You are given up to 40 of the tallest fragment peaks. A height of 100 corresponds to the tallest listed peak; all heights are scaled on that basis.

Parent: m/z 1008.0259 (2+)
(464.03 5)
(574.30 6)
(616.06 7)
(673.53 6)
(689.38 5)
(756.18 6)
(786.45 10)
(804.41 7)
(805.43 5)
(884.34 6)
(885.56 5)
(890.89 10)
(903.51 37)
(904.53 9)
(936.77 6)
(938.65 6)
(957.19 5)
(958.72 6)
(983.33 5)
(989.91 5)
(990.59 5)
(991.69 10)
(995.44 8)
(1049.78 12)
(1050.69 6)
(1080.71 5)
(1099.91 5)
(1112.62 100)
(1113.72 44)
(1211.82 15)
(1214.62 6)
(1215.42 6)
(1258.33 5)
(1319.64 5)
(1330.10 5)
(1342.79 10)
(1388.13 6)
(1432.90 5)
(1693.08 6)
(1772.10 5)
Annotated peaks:
y10: 1112.62
y11: 1211.82
y12: 1342.79
y17++: 958.72
b5: 574.30
b6: 673.53
b7: 804.41
b8: 903.51
b16: 1772.10
b7-H2O: 786.45
b7 iso1: 805.43
b8 iso1: 904.53
y10 iso1: 1113.72
Peptide matches:
#1 VMVEDVMVPDSTEILLPK | 0.90
Modifications: none; Formula: C89H151N19O29S2; Backbone bonds with an ion: 6 of 17

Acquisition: Organisms in this study: Bathymodiolus thermophilus and Bathymodiolus azoricus. Recorded for this sample: material: gill tissue. Proteolytic enzyme: trypsin. Fragments were measured at unit resolution, so match them within 0.5 m/z.